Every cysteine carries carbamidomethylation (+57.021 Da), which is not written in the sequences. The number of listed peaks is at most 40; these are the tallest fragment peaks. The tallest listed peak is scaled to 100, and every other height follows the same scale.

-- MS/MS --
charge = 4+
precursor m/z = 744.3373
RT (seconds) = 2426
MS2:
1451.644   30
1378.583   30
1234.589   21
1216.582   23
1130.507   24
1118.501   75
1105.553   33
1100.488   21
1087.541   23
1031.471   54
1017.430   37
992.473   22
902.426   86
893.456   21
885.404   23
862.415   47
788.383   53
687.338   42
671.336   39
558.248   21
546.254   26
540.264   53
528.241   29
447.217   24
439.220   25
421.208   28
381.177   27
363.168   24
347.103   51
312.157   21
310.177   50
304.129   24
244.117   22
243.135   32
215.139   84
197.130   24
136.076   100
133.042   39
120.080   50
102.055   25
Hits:
1) ELSSFIDKGQELCADYSENTFTEYK 90%
Modified residues: only the fixed ones | Chemical formula: C130H192N30O48S | Calculated monoisotopic mass: 2973.3226 Da | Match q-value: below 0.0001 | From protein: Vitamin D-binding protein (GC, P02774) | Species: Homo sapiens | Measured neutral mass: 2973.320 Da | Order taken from the database: E1-L2, S3-Q10, L12-Y16, Y24-K25
Peaks accounted for: [(136.076, "imm. Y"), (902.426, "y7"), (215.139, "a2"), (1118.501, "y9"), (1031.471, "y8"), (540.264, "y4"), (788.383, "y6"), (347.103, "internal CAD"), (120.080, "imm. F"), (310.177, "y2"), (687.338, "y5"), (133.042, "imm. C(cam)"), (1105.553, "b10"), (243.135, "b2"), (1378.583, "y11-H2O"), (421.208, "y3-H2O"), (546.254, "b5-H2O"), (439.220, "y3"), (102.055, "a1"), (363.168, "internal NTF"), (885.404, "y7-NH3"), (1087.541, "b10-H2O"), (1216.582, "b11-H2O"), (1100.488, "y9-H2O"), (312.157, "b3-H2O"), (1234.589, "b11")]

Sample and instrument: Species listed for the study: Homo sapiens and Trypanosoma cruzi cruzi. Protein digestion was performed with trypsin. The instrument used was TripleTOF 6600.